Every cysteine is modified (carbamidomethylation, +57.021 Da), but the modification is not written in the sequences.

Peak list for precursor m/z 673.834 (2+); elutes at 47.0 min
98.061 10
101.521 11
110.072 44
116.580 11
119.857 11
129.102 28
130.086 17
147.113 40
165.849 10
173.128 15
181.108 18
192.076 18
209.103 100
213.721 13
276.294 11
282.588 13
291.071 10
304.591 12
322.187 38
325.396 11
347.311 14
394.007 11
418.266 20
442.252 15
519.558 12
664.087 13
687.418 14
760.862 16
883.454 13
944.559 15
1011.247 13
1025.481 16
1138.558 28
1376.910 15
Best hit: AHLEFESDSALK
Chance of being right: 0.90
PTMs: none
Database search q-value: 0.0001
Measured neutral mass: 1345.653 Da
Residues the ladder does not order: A1-H2, E4-D8, S9-L11
Interpreted peaks: 110.07 = imm. H | 129.10 = y1-H2O | 130.09 = y1-NH3 | 147.11 = y1 | 181.11 = a2 | 209.10 = b2 | 322.19 = b3 | 418.27 = y4 | 1025.48 = y9 | 1138.56 = y10

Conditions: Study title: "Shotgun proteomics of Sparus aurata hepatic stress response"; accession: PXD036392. Origin (species): Sparus aurata. Sample conditions: material: liver; trial: overcrowding; time: 54 days. The digestion used trypsin. The mass spectrometer was Q Exactive.